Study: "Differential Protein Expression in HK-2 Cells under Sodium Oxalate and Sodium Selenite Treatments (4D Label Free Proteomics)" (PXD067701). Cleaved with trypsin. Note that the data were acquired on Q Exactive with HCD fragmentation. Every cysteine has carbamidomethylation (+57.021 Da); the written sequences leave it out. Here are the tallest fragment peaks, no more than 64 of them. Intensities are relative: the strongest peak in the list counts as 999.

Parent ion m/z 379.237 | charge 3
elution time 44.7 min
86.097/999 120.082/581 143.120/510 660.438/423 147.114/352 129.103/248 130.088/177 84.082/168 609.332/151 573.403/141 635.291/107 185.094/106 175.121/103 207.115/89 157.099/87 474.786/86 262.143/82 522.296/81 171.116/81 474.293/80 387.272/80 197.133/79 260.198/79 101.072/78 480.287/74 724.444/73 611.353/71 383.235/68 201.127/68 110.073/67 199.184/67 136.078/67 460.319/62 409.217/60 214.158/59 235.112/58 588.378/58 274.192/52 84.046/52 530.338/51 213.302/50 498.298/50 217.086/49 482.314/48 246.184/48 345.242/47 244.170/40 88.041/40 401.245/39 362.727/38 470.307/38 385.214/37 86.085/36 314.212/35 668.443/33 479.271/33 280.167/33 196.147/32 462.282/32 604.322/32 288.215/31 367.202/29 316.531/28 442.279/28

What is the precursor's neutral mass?
M = (m/z − 1.00728) × 3 = 1134.689 Da.

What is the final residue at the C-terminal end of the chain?
Lysine [K].

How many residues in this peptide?
Its length is 10 residues.

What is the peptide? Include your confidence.
GLQILEHVVK
Conf.: 99%
Other contenders: none

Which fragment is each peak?
imm E-H2O 84.05
imm K-NH3 84.08
imm L/I 86.10
imm Q 101.07
imm H 110.07
y1-H2O 129.10
y1-NH3 130.09
a2 143.12
y1 147.11
b2 171.12
y2 246.18
y6²⁺ 362.73
y8-H2O²⁺ 474.29
y8-NH3²⁺ 474.79
y4 482.31
y5 611.35
y6 724.44